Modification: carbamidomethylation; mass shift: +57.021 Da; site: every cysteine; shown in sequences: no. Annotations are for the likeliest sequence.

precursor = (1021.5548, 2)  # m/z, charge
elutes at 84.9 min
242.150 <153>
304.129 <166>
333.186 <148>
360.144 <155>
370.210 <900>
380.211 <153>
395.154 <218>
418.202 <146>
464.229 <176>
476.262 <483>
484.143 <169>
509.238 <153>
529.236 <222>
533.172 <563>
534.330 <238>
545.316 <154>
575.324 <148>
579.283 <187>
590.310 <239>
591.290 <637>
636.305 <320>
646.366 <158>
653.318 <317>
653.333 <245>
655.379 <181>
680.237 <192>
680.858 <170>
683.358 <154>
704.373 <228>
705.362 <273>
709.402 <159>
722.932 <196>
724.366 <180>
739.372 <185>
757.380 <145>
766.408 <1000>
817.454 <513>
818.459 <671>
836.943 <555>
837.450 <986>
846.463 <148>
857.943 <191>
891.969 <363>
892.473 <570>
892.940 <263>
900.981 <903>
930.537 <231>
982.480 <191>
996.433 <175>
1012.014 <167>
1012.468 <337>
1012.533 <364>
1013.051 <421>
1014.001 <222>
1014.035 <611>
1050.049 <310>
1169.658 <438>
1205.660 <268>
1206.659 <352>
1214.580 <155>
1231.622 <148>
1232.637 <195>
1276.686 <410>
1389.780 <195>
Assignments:
m/z 766.408: b7
m/z 837.450: b8
m/z 900.981: y17^2
m/z 370.210: b3
m/z 591.290: y5
m/z 892.473: y17-17^2
m/z 836.943: y16^2
m/z 817.454: y7
m/z 476.262: y4
m/z 1013.051: p-17^2
m/z 1276.686: y12
m/z 1012.533: p-18^2
m/z 891.969: y17-18^2
m/z 1206.659: y11+i
m/z 636.305: b6-17
m/z 1205.660: y11
m/z 653.333: b6
m/z 930.537: y8
m/z 704.373: y6
m/z 1389.780: y13
m/z 242.150: b2
Potential peptides:
- LQQPDALASSTILLDGFPR	0.99
Mods: none | Monoisotopic mass: 2041.0844 Da | Matched intensity: 51% | Backbone bonds with an ion: 10 of 18 | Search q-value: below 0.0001 | Neutral mass: 2041.095 Da | Stretches of unproven order: L1-Q2, P4-A6, S9-T11, G16-R19

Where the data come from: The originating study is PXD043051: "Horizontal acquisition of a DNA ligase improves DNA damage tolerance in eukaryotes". Species sampled: Adineta vaga. Recorded for this sample: material: whole animal soluble protein extract. Proteins were cut into peptides with trypsin. Acquired on timsTOF Pro.